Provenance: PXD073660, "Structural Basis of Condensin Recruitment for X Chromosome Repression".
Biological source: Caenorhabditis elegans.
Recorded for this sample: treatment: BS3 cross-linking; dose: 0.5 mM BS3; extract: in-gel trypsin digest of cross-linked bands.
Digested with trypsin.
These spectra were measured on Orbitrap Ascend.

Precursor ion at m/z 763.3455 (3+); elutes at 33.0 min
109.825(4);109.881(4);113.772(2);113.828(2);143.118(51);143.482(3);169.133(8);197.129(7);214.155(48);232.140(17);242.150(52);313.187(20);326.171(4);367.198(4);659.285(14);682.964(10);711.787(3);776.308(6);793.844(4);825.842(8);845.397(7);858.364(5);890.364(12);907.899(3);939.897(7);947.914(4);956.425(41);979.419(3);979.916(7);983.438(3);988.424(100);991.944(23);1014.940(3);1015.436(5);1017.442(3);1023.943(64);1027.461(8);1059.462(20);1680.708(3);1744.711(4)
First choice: [Carbamidomethyl]-LAAPVEVEEM[Oxidation]EGDNNRNDGR
Probability: 85%
Modified residues: carbamidomethylation on the N-terminus and oxidation on M10 | Intensity explained: 95% | From protein: Condensin complex subunit dpy-26 (dpy-26, G5EGE9) | Residues: 665-684 | Protein's organism: Caenorhabditis elegans
Fragment matches:
  988.424 y17(2+)
  1023.943 y18(2+)
  242.150 b2
  143.118 a1
  214.155 a2
  956.425 y17-64(2+)
  991.944 y18-64(2+)
  313.187 b3
  1059.462 y19(2+)
  232.140 y2
  659.285 y17(3+)
  890.364 y15(2+)
  682.964 y18(3+)
  1027.461 y19-64(2+)
  825.842 y14(2+)
  169.133 PV-28 internal
  939.897 y16(2+)
  197.129 PV internal
  979.916 y17-17(2+)
  845.397 y7
  776.308 y13(2+)
  858.364 y15-64(2+)
  1015.436 y18-17(2+)
  326.171 PVE internal
  793.844 y14-64(2+)
  1017.442 y9
  907.899 y16-64(2+)
  979.419 y17-18(2+)
  1014.940 y18-18(2+)
  711.787 y12(2+)